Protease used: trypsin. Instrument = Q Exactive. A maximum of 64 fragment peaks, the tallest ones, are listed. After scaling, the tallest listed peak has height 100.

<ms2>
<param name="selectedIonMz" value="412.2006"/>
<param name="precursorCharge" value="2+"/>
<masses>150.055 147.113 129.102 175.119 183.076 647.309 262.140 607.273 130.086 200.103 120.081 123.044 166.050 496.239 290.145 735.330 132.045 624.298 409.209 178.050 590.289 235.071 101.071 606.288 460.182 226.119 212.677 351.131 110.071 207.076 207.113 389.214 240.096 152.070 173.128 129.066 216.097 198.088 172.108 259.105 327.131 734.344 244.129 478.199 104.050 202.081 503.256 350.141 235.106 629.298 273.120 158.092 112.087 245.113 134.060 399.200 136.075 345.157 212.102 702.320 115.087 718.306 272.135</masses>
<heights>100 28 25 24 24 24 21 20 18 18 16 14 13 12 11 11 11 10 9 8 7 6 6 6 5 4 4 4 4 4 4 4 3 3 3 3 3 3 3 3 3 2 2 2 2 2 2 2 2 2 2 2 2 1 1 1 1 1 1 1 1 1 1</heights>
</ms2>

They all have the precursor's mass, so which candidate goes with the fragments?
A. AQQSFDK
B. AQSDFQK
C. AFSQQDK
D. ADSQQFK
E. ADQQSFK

AQQSFDK, choice A.

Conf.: high, 99%
What each peak is: immonium Q (101.07); immonium F (120.08); y1-H2O (129.10); y1-NH3 (130.09); y1 (147.11); a2 (172.11); b2-NH3 (183.08); b2 (200.10); y2-H2O (244.13); y2-NH3 (245.11); y2 (262.14); y3 (409.21); y4 (496.24); y5-H2O (606.29); y5-NH3 (607.27); y5 (624.30); y6-H2O (734.34); y6-NH3 (735.33)